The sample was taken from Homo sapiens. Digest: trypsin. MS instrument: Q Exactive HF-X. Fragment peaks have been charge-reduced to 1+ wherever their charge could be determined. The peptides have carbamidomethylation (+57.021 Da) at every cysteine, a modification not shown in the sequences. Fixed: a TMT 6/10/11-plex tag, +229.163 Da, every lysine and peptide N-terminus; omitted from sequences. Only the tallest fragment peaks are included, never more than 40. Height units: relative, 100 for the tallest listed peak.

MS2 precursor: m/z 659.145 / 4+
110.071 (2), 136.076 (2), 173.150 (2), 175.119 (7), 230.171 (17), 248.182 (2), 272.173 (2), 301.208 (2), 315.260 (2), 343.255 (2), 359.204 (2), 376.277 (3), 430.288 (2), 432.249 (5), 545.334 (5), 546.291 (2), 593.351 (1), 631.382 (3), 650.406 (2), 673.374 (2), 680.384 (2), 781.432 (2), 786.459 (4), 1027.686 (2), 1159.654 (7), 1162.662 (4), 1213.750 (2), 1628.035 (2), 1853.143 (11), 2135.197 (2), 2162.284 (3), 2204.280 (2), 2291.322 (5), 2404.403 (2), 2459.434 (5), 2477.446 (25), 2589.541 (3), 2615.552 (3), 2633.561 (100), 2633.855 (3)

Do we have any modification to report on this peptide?
None to report.

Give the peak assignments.
175.119 = y1, 359.204 = y3, 1027.686 = y7, 1213.750 = y9, 1628.035 = y11, 1853.143 = y13, 2204.280 = y16, 2291.322 = y17, 343.255 = b1, 430.288 = b2, 593.351 = b3, 680.384 = b4, 781.432 = b5, 2162.284 = b14, 315.260 = a1, 2633.561 = p, 136.076 = Imm-Y, 230.171 = whole tag

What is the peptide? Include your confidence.
ISYSTPQGKGEVVKIPSR, 99%

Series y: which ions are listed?
y1, y3, y7, y9, y11, y13, y16 and y17.

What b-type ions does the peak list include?
b1, b2, b3, b4, b5 and b14.

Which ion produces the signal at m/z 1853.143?
m/z 1853.143 is assigned as y13, that is, the last 13 residues (PQGKGEVVKIPSR), charge 1+.

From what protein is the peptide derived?
PWWP domain-containing protein 2B (PWWP2B, Q6NUJ5), residues 255 to 272.